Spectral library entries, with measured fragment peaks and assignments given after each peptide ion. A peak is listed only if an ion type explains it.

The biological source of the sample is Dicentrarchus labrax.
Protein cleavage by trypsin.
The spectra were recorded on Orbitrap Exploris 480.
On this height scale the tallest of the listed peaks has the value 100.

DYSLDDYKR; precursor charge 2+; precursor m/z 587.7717
#1 (896.448,73.4%) [y7]
#2 (878.438,3.3%) [y7-H2O]
#3 (809.416,27.4%) [y6]
#4 (696.332,42.7%) [y5]
#5 (581.305,16.5%) [y4]
#6 (579.265,2.9%) [precursor-NH3(2+)]
#7 (530.261,5.9%) [y8(2+)]
#8 (466.278,13.1%) [y3]
#9 (448.728,16.4%) [y7(2+)]
#10 (405.213,5.4%) [y6(2+)]
#11 (366.130,9.7%) [b3]
#12 (348.670,2.5%) [y5(2+)]
#13 (348.119,12.5%) [b3-H2O]
#14 (340.160,2.9%) [y5-NH3(2+)]
#15 (303.215,2.7%) [y2]
#16 (279.098,20.7%) [b2]
#17 (251.103,100.0%) [a2]
#18 (201.124,5.9%) [internal SL]
#19 (175.119,23.5%) [y1]
#20 (173.129,13.4%) [internal SL-CO]
#21 (136.076,22.5%) [imm. Y]
Est. probability: 0.99

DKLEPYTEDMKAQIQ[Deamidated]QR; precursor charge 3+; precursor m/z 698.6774
#1 (1348.650,15.4%) [y11]
#2 (1003.538,12.8%) [y8]
#3 (926.451,20.7%) [y15(2+) 13C]
#4 (925.956,16.1%) [y15(2+)]
#5 (872.498,13.0%) [y7]
#6 (869.407,16.7%) [y14(2+)]
#7 (860.407,22.4%) [y14-H2O(2+)]
#8 (804.889,100.0%) [y13(2+)]
#9 (795.883,12.1%) [y13-H2O(2+)]
#10 (744.401,48.4%) [y6]
#11 (674.833,14.5%) [y11(2+)]
#12 (673.364,16.5%) [y5]
#13 (606.239,13.1%) [internal PYTED]
#14 (545.307,11.0%) [y4]
#15 (502.273,15.8%) [y8(2+)]
#16 (486.258,20.6%) [b4]
#17 (357.215,19.6%) [b3]
#18 (339.204,21.0%) [b3-H2O]
#19 (303.177,18.0%) [y2]
#20 (244.130,28.7%) [b2]
#21 (226.119,34.5%) [b2-H2O]
#22 (175.119,28.1%) [y1]
#23 (136.076,83.3%) [imm. Y]
Est. probability: 0.85
Also possible: DKLEPYTEDMKAQIQQ[Deamidated]R [0.10]